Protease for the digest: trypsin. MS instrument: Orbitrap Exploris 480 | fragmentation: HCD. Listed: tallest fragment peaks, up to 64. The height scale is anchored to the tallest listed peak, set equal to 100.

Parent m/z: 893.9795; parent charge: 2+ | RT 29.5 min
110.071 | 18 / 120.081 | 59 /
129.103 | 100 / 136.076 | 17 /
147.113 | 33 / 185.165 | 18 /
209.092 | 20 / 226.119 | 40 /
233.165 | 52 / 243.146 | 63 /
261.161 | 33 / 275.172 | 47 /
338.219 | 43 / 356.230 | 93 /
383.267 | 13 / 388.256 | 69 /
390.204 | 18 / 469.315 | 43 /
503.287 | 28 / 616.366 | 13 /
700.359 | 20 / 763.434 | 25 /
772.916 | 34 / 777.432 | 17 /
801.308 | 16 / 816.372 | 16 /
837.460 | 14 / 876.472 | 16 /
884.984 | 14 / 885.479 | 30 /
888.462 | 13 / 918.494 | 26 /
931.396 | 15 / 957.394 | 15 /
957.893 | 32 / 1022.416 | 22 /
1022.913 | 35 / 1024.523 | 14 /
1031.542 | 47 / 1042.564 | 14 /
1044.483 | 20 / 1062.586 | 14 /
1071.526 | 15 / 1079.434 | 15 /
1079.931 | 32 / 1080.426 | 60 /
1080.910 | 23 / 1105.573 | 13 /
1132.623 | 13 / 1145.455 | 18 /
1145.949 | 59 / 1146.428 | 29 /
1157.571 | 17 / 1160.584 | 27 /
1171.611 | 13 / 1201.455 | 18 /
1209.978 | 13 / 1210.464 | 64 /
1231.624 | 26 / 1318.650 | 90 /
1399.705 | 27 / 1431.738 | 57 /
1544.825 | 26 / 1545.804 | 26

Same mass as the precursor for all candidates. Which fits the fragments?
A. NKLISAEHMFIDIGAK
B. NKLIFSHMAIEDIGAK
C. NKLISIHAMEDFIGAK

Select A (NKLISAEHMFIDIGAK). Series b and y, matched ions: 20 for A, 14 for B and 13 for C.

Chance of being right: 0.99
Ions assigned: imm. H 110.07, imm. F 120.08, y1-H2O 129.10, y1 147.11, b2-NH3 226.12, internal FI-CO 233.17, b2 243.15, internal FI 261.16, y3 275.17, b3-H2O 338.22, b3 356.23, y4 388.26, b4 469.32, y5 503.29, y6 616.37, b12^2 700.36, y7 763.43, y14^2 772.92, b8-NH3 876.47, parent-H2O^2 884.98, parent-NH3^2 885.48, b9 1024.52, y9 1031.54, y10 1160.58, b10 1171.61, y11 1231.62, y12 1318.65, b12 1399.71, y13 1431.74, y14 1544.83